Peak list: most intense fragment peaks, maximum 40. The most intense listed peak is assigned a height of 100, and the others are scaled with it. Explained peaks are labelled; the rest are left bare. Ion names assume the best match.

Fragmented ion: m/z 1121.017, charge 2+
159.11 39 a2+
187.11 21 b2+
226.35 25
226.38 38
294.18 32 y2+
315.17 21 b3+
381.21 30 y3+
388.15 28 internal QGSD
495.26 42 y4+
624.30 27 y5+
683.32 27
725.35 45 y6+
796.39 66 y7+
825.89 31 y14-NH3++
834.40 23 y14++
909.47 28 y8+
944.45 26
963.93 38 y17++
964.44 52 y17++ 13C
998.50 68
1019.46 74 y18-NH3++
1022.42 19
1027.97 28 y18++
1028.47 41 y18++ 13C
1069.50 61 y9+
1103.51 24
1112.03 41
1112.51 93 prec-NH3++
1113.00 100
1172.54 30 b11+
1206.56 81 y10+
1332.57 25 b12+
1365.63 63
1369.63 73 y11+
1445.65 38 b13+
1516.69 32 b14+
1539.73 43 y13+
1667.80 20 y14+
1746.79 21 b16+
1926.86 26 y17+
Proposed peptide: SVQGSDQGLYHC[Carbamidomethyl]IATENSFK 0.99
Theoretical neutral mass: 2240.0168 Da
Bonds covered: 14 of 19
Measured neutral mass: 2240.019 Da
Residues the ladder does not order: S1-V2, G4-D6, G8-L9, F19-K20

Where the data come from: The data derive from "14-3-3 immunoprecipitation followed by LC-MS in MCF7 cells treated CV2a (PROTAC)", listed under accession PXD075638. The biological material was derived from Homo sapiens. Sample conditions: strain: MCF7; material: cells; extract: pan-14-3-3 immunoprecipitation. Protease: trypsin. Precursors were fragmented using HCD; instrument: Orbitrap Exploris 480.